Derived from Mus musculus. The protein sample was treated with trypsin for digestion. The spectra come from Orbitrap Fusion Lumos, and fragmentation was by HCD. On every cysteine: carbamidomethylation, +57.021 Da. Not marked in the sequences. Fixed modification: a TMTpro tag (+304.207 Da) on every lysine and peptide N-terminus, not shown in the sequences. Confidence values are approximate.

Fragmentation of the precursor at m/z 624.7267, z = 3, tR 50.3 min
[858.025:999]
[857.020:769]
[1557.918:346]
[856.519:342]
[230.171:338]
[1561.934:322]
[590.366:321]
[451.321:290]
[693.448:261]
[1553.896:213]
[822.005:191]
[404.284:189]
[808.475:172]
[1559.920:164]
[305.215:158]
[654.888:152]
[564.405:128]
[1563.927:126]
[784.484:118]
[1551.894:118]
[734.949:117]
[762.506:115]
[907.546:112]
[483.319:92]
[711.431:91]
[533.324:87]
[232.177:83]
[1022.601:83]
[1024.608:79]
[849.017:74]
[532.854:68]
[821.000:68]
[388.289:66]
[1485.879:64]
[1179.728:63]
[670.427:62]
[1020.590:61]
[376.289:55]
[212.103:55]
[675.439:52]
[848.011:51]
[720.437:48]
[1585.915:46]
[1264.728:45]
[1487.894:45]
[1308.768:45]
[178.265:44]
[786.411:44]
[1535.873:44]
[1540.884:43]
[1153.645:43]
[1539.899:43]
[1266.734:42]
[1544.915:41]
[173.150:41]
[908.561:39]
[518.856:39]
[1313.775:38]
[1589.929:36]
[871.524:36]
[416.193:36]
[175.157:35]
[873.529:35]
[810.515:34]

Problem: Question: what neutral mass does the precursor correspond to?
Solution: The m/z less the proton mass (1.00728), all multiplied by 3, is 1871.158 Da.

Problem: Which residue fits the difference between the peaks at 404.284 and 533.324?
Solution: Gap of 129.040 observed, consistent with residue mass 129.043 for glutamate (E).

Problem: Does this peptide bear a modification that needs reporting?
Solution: The answer is no.

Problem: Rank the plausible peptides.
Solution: VEKVDELK
Certainty: confident
Runners-up: none close

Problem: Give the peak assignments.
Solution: 451.321 [y1 +K], 564.405 [y2 +L], 693.448 [y3 +E], 808.475 [y4 +D], 907.546 [y5 +V], 670.427 [y6^2+ +K], 734.949 [y7^2+ +E], 404.284 [b1 +V], 533.324 [b2 +E], 483.319 [b3^2+ +K], 532.854 [b4^2+ +V], 1179.728 [b5 +D], 590.366 [b5^2+], 1308.768 [b6 +E], 654.888 [b6^2+], 711.431 [b7^2+ +L], 675.439 [y3-H2O], 376.289 [a1], 305.215 [tag ion]